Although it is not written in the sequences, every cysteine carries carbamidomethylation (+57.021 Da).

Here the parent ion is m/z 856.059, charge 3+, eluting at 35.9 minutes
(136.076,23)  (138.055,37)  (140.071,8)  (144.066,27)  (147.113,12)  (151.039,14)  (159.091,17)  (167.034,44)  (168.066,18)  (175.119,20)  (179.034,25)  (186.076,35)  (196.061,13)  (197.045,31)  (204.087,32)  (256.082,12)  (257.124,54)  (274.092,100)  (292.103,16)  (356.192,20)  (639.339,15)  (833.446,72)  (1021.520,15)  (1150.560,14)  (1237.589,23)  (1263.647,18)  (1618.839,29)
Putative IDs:
1) GAQVLESTPPPHVMR with O-linked sugar of composition HexNAc1Hex1NeuAc2 (+947.323 Da) (unlocalised) 0.90
Measured neutral mass: 2565.155 Da
Annotated peaks: [(274.09, "NeuAc-H2O oxonium"), (833.45, "y7"), (257.12, "b3"), (138.06, "HexNAc fragment oxonium"), (186.08, "HexNAc-H2O oxonium"), (204.09, "HexNAc oxonium"), (1618.84, "Y0"), (144.07, "HexNAc fragment oxonium"), (356.19, "b4"), (175.12, "y1"), (168.07, "HexNAc-2H2O oxonium"), (1263.65, "y11"), (292.10, "NeuAc oxonium"), (639.34, "y5"), (1021.52, "y9"), (1150.56, "y10")]

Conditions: The sample material stems from Equus caballus. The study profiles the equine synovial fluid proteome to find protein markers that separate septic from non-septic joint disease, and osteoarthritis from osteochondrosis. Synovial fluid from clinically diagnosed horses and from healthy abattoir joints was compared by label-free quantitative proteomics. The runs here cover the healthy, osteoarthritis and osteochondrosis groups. Experimental condition: material: synovial fluid; health: healthy; collection: post mortem, abattoir; extract: ProteoMiner low-abundance protein enrichment, on-bead tryptic digest. The digesting enzyme was trypsin. Instrument used: Q Exactive.